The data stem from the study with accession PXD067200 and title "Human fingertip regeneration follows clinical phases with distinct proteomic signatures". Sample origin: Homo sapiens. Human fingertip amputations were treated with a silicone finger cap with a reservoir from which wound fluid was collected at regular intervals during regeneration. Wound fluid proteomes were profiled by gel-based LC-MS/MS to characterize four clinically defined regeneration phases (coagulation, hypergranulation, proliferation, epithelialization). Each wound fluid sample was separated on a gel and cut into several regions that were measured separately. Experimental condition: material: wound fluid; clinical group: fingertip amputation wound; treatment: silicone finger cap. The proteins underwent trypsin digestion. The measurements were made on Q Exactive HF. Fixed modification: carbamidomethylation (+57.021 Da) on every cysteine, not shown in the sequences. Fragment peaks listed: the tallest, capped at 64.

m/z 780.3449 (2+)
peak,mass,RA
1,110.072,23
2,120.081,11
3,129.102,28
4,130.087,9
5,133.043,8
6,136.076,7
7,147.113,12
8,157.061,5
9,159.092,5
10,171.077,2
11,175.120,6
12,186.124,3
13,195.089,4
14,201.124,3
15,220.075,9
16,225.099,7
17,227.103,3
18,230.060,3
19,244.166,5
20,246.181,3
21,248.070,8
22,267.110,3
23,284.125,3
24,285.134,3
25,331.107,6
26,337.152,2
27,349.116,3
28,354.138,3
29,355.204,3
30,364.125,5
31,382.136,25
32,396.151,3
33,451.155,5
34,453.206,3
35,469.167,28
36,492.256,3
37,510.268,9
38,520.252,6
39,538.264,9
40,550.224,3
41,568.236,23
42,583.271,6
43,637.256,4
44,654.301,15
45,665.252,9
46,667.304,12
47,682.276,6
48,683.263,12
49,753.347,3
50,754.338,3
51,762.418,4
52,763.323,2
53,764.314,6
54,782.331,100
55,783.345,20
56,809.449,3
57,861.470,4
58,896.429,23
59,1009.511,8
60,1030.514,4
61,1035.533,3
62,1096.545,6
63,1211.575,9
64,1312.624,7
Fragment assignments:
- 175.120: y1 +R
- 583.271: y4 +CTF
- 654.301: y5 +A
- 783.345: y6 +E
- 896.429: y7 +L
- 1009.511: y8 +L
- 1096.545: y9 +S
- 1211.575: y10 +S[+27.9949]
- 1312.624: y11 +T
- 248.070: b2 +CS
- 349.116: b3 +T
- 230.060: b2-H2O
- 331.107: b3-H2O
- 133.043: a1
- 220.075: a2
- 120.081: immonium F
Proposed sequence: CSTS[+27.9949]SLLEACTFR - 90%
PTMs: formylation on S4; Theoretical neutral mass: 1558.6756 Da; Matched intensity: 25%; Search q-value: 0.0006; Neutral mass: 1558.675 Da; Residues whose order the peaks leave open: C1-S2, C10-F12